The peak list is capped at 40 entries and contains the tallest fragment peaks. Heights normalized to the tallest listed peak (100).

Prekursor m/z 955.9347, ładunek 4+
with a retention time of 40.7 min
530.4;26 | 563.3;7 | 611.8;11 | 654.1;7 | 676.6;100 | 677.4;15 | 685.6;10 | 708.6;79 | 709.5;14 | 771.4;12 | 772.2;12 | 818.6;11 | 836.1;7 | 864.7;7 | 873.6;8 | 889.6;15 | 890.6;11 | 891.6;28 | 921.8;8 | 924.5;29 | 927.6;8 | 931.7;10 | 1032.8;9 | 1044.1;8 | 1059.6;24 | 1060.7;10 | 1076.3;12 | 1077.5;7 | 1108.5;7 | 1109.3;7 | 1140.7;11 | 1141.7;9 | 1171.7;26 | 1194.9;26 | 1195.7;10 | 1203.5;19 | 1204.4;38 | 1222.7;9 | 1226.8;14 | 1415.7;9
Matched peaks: 530.4: b6++, 676.6: b8-H2O++, 685.6: b8++ or y6-H2O, 708.6: y13++, 771.4: b10++, 818.6: b4, 836.1: b11++, 873.6: y8-H2O, 891.6: y8, 921.8: y26+++, 931.7: b5, 1032.8: y20++, 1059.6: b6, 1060.7: b6 isotope, 1076.3: y21++, 1140.7: y22++, 1171.7: y11-H2O, 1194.9: b19-H2O++ or a7, 1203.5: b19++, 1222.7: b7, 1226.8: y24++, 1415.7: y13
Proposed peptide: (+304.21)-RVEELQYM(+15.99)GDESSANSSSDPESNPTSPM(+15.99)AGRR (90%)
Formula: C146[13C]7H246N47[15N]O62S2
Calculated mass: 3819.7219 Da
Precursor error: -3.2 ppm
Share of listed intensity explained: 68%
Protein: La ribonucleoprotein domain family, member 6 (Predicted) (Larp6, A6J549)
Position in protein: 323-354
Stretches of unproven order: R1-E4, G9-D10, S13-D19, P20-P24, T25-R32

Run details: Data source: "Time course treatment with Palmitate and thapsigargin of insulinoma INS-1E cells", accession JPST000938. Biological source: Rattus rattus. Sample conditions: material: INS-1E insulinoma cells; strain: INS-1E. The protease used was trypsin. Instrument: LTQ Orbitrap Velos; fragmentation: CID. Low-resolution MS/MS; allow 0.5 m/z on fragment masses.